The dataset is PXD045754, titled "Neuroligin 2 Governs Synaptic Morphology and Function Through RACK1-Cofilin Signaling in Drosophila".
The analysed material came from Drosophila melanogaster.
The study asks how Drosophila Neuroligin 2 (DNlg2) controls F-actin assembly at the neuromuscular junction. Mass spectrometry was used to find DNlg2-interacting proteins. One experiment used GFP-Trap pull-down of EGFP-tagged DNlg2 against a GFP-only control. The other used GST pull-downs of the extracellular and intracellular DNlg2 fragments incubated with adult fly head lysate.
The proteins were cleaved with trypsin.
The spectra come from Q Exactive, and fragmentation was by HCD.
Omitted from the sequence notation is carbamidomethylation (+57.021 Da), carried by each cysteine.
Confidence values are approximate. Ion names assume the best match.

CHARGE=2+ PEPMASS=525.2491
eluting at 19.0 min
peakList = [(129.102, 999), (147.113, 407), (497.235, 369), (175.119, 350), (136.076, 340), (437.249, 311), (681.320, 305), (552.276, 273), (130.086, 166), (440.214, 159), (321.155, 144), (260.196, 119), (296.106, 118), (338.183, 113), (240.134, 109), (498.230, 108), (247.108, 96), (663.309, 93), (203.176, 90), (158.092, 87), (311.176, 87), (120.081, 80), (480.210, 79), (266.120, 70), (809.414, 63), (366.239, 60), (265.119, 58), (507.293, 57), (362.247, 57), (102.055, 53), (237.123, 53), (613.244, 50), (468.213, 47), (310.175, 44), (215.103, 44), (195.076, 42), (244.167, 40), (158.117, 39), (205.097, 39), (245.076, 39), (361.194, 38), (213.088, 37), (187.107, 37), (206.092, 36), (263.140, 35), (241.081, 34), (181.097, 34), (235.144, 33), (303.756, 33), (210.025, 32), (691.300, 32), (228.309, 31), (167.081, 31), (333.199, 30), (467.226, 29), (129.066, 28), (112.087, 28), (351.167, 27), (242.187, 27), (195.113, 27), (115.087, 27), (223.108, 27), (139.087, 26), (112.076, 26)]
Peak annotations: 175.119 y1, 338.183 y2, 437.249 y3, 552.276 y4, 681.320 y5, 809.414 y6, 241.081 b2, 613.244 b5, 158.092 y1-NH3, 321.155 y2-NH3, 663.309 y5-H2O, 351.167 b3-H2O, 480.210 b4-H2O, 213.088 a2, 102.055 immonium E, 112.087 immonium R-NH3, 136.076 immonium Y
Best match: (pyro)-QEKEDVYR
Confidence in the match: very high
Other candidates: none close
Molecular formula: C45H68N12O17
Calculated monoisotopic mass: 1048.4825 Da
Precursor mass error: +1.1 ppm
Explained intensity: 36%
Observed mass: 1048.484 Da